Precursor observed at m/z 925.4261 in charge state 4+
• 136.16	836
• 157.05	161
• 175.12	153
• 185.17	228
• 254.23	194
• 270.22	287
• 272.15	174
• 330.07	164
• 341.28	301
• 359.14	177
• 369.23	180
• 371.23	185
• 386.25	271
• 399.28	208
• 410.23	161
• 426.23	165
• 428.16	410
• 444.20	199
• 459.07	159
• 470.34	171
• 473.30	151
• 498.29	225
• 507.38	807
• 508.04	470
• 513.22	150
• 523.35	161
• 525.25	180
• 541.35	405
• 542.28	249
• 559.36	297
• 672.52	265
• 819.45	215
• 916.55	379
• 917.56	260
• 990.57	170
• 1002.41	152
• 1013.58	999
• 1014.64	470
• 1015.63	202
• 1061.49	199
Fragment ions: -
Likeliest peptide: unidentified

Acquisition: The sample was prepared from Mus musculus. Acquisition instrument: Orbitrap Fusion Lumos. The fragment scans are low resolution (about ±0.5 m/z).